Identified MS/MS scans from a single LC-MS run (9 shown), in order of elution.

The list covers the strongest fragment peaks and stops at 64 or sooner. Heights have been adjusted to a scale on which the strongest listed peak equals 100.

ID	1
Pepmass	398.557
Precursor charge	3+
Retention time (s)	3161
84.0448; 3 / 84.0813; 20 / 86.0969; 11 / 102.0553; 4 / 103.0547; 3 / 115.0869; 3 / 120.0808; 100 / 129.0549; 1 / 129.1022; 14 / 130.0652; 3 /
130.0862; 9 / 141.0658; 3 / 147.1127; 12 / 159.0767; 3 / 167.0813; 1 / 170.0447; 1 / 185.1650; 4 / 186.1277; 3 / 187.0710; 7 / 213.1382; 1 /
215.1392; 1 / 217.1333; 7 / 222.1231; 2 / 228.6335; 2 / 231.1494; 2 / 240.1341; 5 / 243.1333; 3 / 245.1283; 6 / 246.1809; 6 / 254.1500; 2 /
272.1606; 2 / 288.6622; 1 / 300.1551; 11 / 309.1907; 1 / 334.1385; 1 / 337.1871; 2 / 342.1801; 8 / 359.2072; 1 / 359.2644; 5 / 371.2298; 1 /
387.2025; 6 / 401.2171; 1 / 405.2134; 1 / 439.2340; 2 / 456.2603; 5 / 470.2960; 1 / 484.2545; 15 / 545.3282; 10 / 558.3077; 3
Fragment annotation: y1+ 147.1127 | y2+ 246.1809 | y3+ 359.2644 | y5+ 545.3282 | y1-H2O+ 129.1022 | y1-NH3+ 130.0862 | y4-H2O+ 470.2960 | b2-H2O+ 240.1341 | b3-H2O+ 337.1871 | b4-H2O+ 484.2545 | a1+ 102.0553 | int(GE-CO) 159.0767 | int(GE) 187.0710 | int(EL-CO) 215.1392 | int(PF-CO) 217.1333 | int(EL) 243.1333 | int(PF) 245.1283 | int(GEL) 300.1551 | int(FGE) 334.1385 | E-H2O immonium 84.0448 | K-NH3 immonium 84.0813 | L/I immonium 86.0969 | F immonium 120.0808
Ranked matches:
1) EKPFFGELVK [very likely]

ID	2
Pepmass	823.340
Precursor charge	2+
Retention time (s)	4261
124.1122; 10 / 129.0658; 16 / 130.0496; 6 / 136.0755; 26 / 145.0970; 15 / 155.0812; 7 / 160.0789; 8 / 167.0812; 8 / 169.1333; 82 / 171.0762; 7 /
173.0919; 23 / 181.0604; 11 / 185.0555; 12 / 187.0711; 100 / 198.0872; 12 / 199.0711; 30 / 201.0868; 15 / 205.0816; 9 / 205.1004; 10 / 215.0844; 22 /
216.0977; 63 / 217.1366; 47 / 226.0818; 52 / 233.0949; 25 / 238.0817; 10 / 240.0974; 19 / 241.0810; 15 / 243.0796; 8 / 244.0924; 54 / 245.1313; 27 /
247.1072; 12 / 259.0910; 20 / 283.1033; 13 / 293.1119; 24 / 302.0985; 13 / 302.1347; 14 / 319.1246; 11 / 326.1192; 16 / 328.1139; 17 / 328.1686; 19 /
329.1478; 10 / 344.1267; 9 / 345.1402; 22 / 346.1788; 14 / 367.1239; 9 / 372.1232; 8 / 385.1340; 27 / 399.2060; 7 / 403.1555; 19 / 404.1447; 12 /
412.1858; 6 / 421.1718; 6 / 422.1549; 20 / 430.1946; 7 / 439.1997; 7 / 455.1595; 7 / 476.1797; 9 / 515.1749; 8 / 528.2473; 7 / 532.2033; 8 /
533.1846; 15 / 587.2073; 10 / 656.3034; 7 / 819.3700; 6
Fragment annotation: y2+ 205.0816 | y3+ 319.1246 | b2+ 245.1313 | b3+ 346.1788 | y2-H2O+ 187.0711 | y3-NH3+ 302.0985 | b3-H2O+ 328.1686 | b4-H2O+ 399.2060 | b5-H2O+ 528.2473 | b6-H2O+ 656.3034 | b7-H2O+ 819.3700 | a2+ 217.1366 | int(TAE) 302.1347 | int(AEQ) 329.1478 | int(TNE) 345.1402 | int(YEE-H2O) 404.1447 | int(EQY) 421.1718 | int(YEE) 422.1549 | int(TAEQ) 430.1946 | int(EMTN) 476.1797 | Y immonium 136.0755
Ranked matches:
1) LMTAEQYEEMTNEG [very likely]

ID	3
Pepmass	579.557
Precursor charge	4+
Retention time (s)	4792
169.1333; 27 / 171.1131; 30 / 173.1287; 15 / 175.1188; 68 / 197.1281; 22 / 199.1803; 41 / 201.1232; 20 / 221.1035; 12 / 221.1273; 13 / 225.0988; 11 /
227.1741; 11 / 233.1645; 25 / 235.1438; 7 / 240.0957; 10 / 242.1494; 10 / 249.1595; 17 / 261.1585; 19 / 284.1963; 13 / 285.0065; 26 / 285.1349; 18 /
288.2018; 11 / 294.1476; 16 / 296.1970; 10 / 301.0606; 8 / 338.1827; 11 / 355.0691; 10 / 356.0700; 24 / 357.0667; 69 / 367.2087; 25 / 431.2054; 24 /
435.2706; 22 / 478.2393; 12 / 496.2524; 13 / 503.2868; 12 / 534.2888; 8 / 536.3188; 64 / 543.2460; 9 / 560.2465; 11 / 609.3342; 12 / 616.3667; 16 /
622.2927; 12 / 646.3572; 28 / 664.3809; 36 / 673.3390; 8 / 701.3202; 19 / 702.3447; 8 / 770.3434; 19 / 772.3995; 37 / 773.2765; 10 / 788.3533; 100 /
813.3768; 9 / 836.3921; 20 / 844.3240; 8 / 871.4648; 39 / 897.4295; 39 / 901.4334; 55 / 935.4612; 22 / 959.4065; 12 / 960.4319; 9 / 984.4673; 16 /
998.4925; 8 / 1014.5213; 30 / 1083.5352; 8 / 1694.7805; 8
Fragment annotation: y2+ 294.1476 | y3+ 431.2054 | y4+ 560.2465 | y5+ 673.3390 | y6+ 836.3921 | y7+ 935.4612 | b2+ 171.1131 | b3+ 284.1963 | y3-CH4SO+ 367.2087 | y4-CH4SO+ 496.2524 | y5-CH4SO+ 609.3342 | y7-CH4SO+ 871.4648 | precursor+++ 772.3995
Ranked matches:
1) GLLISSIRDNDPVVYLEHM[Oxidation]K [very likely]
Another precursor seems to contribute: LSHFTDEELQTFLR, charge 3, m/z 579.29; its peaks: y1+ 175.1188 | b2+ 201.1232 | y2+ 288.2018 | b3+ 338.1827 | y3+ 435.2706 | y4+ 536.3188 | b6+ 701.3202 | b8+ 959.4065

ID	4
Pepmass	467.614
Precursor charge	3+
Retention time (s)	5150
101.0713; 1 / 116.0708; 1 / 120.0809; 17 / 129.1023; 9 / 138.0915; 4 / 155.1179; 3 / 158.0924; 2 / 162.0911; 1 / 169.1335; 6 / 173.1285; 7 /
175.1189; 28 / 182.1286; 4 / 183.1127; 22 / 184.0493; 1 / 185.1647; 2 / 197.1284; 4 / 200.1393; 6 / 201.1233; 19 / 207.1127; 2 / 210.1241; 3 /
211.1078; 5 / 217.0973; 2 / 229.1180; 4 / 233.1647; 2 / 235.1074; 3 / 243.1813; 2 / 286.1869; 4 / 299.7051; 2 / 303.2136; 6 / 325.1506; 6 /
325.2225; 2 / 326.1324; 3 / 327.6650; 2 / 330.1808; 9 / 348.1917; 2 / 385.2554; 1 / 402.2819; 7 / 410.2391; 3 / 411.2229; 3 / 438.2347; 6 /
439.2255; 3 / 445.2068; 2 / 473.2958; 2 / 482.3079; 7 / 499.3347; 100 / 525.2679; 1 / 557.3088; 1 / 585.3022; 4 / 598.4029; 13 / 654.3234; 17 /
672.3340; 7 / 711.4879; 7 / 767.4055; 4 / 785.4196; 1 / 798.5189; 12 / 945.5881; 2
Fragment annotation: y1+ 175.1189 | y2+ 303.2136 | y3+ 402.2819 | y4+ 499.3347 | y5+ 598.4029 | y5++ 299.7051 | y6+ 711.4879 | y7+ 798.5189 | y8+ 945.5881 | y8++ 473.2958 | y1-NH3+ 158.0924 | y2-NH3+ 286.1869 | y3-NH3+ 385.2554 | y4-NH3+ 482.3079 | b2-H2O+ 210.1241 | b2-NH3+ 211.1078 | b3-H2O+ 325.1506 | b3-NH3+ 326.1324 | b4-H2O+ 438.2347 | b5-H2O+ 585.3022 | b6-H2O+ 672.3340 | b7-H2O+ 785.4196 | a1+ 101.0713 | a2+ 200.1393 | int(VP-CO) 169.1335 | int(SL-CO) 173.1285 | int(SL-H2O) 183.1127 | int(VP) 197.1284 | int(SL) 201.1233 | int(FS-CO) 207.1127 | int(FS-H2O) 217.0973 | int(DL) 229.1180 | int(FS) 235.1074 | int(PVK) 325.2225 | int(LFS-H2O) 330.1808 | int(LFS) 348.1917 | F immonium 120.0809
Ranked matches:
1) QVDLFSLVPVKR [near certain]

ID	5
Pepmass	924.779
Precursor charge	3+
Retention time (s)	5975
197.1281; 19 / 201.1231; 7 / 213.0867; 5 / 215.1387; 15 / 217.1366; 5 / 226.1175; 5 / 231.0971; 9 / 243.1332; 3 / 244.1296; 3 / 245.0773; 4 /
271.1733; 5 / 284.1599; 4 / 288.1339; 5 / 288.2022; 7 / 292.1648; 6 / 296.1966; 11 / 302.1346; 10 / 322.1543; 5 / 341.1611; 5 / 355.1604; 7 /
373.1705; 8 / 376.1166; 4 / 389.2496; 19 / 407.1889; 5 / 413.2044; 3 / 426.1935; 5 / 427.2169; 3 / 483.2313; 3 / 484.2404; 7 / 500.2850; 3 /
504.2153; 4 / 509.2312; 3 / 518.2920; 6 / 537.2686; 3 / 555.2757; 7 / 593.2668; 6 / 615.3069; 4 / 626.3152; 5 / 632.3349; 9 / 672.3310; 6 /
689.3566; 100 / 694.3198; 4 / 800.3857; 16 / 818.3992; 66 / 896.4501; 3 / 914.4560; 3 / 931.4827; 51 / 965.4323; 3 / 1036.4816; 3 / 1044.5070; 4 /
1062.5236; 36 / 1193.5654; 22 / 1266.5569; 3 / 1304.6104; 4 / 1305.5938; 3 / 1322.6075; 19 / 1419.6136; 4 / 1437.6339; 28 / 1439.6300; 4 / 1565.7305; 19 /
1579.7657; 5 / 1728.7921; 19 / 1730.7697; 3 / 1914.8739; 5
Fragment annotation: y2+ 288.2022 | y3+ 389.2496 | y4+ 518.2920 | y5+ 632.3349 | y6+ 689.3566 | y7+ 818.3992 | y8+ 931.4827 | y9+ 1062.5236 | y10+ 1193.5654 | y11+ 1322.6075 | y12+ 1437.6339 | y13+ 1565.7305 | y14+ 1728.7921 | y15+ 1914.8739 | b2+ 215.1387 | b14+ 1579.7657 | y2-NH3+ 271.1733 | y4-H2O+ 500.2850 | y5-NH3+ 615.3069 | y6-NH3+ 672.3310 | y7-H2O+ 800.3857 | y8-NH3+ 914.4560 | y9-H2O+ 1044.5070 | y12-H2O+ 1419.6136 | b2-H2O+ 197.1281 | b3-H2O+ 296.1966 | int(TV) 201.1231 | int(TE-H2O) 213.0867 | int(TE) 231.0971 | int(LE) 243.1332 | int(KD) 244.1296 | int(DE) 245.0773 | int(TW) 288.1339 | int(YK) 292.1648 | int(TEA) 302.1346 | int(KDE-H2O) 355.1604 | int(KDE) 373.1705 | int(DEM) 376.1166 | int(YKD) 407.1889 | int(KDEM) 504.2153 | int(WYKD) 593.2668
Ranked matches:
1) LTVTEAAATWYKDEMMLEGNETIR [near certain]

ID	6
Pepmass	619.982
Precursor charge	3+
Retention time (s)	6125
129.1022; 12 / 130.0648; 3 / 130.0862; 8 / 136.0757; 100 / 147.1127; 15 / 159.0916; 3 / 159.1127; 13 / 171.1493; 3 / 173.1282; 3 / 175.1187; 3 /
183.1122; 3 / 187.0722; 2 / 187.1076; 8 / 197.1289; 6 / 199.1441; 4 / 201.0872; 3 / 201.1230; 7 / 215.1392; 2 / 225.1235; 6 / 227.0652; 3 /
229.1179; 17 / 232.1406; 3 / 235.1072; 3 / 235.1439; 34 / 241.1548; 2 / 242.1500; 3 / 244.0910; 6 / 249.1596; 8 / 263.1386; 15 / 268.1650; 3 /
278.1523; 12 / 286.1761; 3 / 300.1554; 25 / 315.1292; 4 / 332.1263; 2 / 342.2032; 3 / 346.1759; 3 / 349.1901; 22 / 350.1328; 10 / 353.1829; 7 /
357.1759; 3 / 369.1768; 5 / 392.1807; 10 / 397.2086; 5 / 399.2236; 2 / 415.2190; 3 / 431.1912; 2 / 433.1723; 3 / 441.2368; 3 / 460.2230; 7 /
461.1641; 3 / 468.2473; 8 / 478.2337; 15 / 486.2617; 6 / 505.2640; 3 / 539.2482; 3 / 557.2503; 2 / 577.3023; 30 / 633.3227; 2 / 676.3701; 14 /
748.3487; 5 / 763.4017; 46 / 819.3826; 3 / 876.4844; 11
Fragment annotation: y1+ 147.1127 | y2+ 278.1523 | y3+ 349.1901 | y4+ 478.2337 | y5+ 577.3023 | y6+ 676.3701 | y7+ 763.4017 | y8+ 876.4844 | b2+ 263.1386 | b3+ 392.1807 | b4+ 505.2640 | b5+ 633.3227 | b6+ 748.3487 | b7+ 819.3826 | y1-H2O+ 129.1022 | y1-NH3+ 130.0862 | y4-H2O+ 460.2230 | a2+ 235.1439 | int(SV-CO) 159.1127 | int(VV-CO) 171.1493 | int(IS-CO) 173.1282 | int(IS-H2O) 183.1122 | int(DA) 187.0722 | int(SV) 187.1076 | int(VV) 199.1441 | int(EA) 201.0872 | int(IS) 201.1230 | int(VE) 229.1179 | int(AY) 235.1072 | int(LQ) 242.1500 | int(QD) 244.0910 | int(SVV-H2O) 268.1650 | int(SVV) 286.1761 | int(VEA) 300.1554 | int(QDA) 315.1292 | int(EAM) 332.1263 | int(VEL) 342.2032 | int(DAY) 350.1328 | int(LQD) 357.1759 | int(VVEA) 399.2236 | int(SVVE) 415.2190 | Y immonium 136.0757
Ranked matches:
1) YVELQDAYISVVEAMK [near certain]

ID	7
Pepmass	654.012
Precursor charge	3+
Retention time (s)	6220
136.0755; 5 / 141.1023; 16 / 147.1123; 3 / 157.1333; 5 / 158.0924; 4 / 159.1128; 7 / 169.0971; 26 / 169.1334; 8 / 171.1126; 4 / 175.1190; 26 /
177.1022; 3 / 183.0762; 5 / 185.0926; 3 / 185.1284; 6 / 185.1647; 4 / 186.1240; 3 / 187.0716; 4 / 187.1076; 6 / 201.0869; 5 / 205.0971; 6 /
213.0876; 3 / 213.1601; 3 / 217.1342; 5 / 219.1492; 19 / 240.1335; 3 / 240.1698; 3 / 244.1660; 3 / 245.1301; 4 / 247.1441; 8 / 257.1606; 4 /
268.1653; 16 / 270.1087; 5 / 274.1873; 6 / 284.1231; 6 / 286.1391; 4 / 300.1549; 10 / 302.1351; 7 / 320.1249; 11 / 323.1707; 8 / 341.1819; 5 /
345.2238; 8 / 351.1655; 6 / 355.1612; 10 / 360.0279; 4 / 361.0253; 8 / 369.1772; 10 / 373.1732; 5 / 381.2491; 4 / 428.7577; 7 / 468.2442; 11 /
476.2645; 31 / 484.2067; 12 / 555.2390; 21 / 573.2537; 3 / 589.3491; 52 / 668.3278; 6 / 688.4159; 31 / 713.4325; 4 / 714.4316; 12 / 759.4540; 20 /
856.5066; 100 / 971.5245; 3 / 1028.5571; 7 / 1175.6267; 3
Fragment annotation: y1+ 175.1190 | y2+ 274.1873 | y3+ 345.2238 | y4+ 476.2645 | y5+ 589.3491 | y6+ 688.4159 | y7+ 759.4540 | y8+ 856.5066 | y8++ 428.7577 | y9+ 971.5245 | y10+ 1028.5571 | y11+ 1175.6267 | b2+ 201.0869 | b6+ 573.2537 | y1-NH3+ 158.0924 | y2-NH3+ 257.1606 | b2-H2O+ 183.0762 | b3-H2O+ 270.1087 | b4-H2O+ 369.1772 | b5-H2O+ 484.2067 | b6-H2O+ 555.2390 | b7-H2O+ 668.3278 | int(PA-CO) 141.1023 | int(AI-CO) 157.1333 | int(SV-CO) 159.1128 | int(PA) 169.0971 | int(AV) 171.1126 | int(FG-CO) 177.1022 | int(DP-CO) 185.0926 | int(AI) 185.1284 | int(IV-CO) 185.1647 | int(DA) 187.0716 | int(SV) 187.1076 | int(FG) 205.0971 | int(DP) 213.0876 | int(IV) 213.1601 | int(VF-CO) 219.1492 | int(LM) 245.1301 | int(VF) 247.1441 | int(PAV) 268.1653 | int(DPA) 284.1231 | int(VDA) 286.1391 | int(DAI) 300.1549 | int(SVD) 302.1351 | int(FGD) 320.1249 | int(ASVD) 373.1732 | int(PAVL) 381.2491
Ranked matches:
1) EASVDAIVFGDPAVLMAVR [near certain]

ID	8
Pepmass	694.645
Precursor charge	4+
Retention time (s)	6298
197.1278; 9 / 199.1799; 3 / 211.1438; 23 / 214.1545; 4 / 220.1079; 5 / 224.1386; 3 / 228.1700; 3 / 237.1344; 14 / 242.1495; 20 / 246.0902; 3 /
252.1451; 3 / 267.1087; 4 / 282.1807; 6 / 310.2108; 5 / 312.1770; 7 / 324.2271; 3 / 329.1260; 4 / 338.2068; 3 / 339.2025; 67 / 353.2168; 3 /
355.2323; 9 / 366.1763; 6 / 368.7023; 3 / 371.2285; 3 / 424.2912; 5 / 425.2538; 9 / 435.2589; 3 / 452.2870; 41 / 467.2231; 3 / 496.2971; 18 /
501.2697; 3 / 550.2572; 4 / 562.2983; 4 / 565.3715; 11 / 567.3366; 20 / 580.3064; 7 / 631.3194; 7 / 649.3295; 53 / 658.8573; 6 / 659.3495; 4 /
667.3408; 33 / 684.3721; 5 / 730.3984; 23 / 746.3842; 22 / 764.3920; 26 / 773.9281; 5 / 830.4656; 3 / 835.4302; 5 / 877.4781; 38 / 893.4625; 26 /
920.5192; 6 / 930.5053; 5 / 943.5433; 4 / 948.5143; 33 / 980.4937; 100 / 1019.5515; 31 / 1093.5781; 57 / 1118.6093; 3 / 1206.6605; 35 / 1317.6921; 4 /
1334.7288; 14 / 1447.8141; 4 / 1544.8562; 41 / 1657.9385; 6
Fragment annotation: y2+ 312.1770 | y4+ 496.2971 | y5+ 567.3366 | y6+ 730.3984 | y7+ 893.4625 | y8+ 980.4937 | y9+ 1093.5781 | y10+ 1206.6605 | y11+ 1334.7288 | y12+ 1447.8141 | y13+ 1544.8562 | y14+ 1657.9385 | b2+ 237.1344 | b3+ 366.1763 | b4+ 467.2231 | b5+ 580.3064 | b6+ 667.3408 | b7+ 764.3920 | b8+ 877.4781 | b9+ 948.5143 | b10+ 1019.5515 | b11+ 1118.6093 | y11-NH3+ 1317.6921 | y11-H2O++ 658.8573 | y11-NH3++ 659.3495 | b5-H2O+ 562.2983 | b6-H2O+ 649.3295 | b7-H2O+ 746.3842 | b9-H2O+ 930.5053 | b10-H2O++ 501.2697 | a9+ 920.5192 | int(PL) 211.1438 | int(LQ-CO) 214.1545 | int(LQ) 242.1495 | int(HE) 267.1087 | int(PLA) 282.1807 | int(VIP) 310.2108 | int(IPL) 324.2271 | int(PLQ) 339.2025 | int(PLAA) 353.2168 | int(LQL) 355.2323 | int(IPLQ) 452.2870 | int(PLQLI) 565.3715
Ranked matches:
1) VHETLSPLAAVIPLQLISYYAALHR [near certain]

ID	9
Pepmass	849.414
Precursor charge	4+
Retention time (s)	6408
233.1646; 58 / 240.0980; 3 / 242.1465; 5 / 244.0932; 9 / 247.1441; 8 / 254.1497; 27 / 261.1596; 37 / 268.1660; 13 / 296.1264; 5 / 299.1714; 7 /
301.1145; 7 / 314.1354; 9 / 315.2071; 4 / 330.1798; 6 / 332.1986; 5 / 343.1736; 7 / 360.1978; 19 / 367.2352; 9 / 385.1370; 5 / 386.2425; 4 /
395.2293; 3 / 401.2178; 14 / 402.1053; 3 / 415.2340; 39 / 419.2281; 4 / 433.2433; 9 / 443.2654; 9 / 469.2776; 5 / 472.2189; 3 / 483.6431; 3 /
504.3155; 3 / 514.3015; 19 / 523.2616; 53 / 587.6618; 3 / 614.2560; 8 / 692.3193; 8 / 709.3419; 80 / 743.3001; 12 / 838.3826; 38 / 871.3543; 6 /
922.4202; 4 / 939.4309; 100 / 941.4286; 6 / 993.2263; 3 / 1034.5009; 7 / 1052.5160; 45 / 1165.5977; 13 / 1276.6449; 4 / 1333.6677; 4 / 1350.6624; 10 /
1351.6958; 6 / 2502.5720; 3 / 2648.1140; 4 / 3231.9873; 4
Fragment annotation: y3+ 360.1978 | y4+ 523.2616 | y5+ 709.3419 | y6+ 838.3826 | y7+ 939.4309 | y8+ 1052.5160 | y9+ 1165.5977 | b2+ 261.1596 | b3+ 332.1986 | b4+ 433.2433 | y3-NH3+ 343.1736 | y5-NH3+ 692.3193 | y8-H2O+ 1034.5009 | b4-H2O+ 415.2340 | b5-H2O+ 514.3015 | a2+ 233.1646 | int(NE) 244.0932 | int(PES-H2O) 296.1264 | int(IGQ) 299.1714 | int(NEG) 301.1145 | int(PES) 314.1354 | int(PESWN) 614.2560 | int(PESWNE) 743.3001
Ranked matches:
1) FIATVPESWNEQQTNEGIGQLLTEWYQGR [very likely]

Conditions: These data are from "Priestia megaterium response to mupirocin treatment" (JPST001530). Organism(s): Priestia megaterium NBRC 15308 = ATCC 14581. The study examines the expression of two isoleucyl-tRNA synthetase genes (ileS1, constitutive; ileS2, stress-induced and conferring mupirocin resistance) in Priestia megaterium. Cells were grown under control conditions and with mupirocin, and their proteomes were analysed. Proteomic analysis of Priestia megaterium cells on a Q Exactive mass spectrometer. Experimental condition: strain: NBRC 15308 (ATCC 14581). Digestion: trypsin. Acquisition instrument: Q Exactive.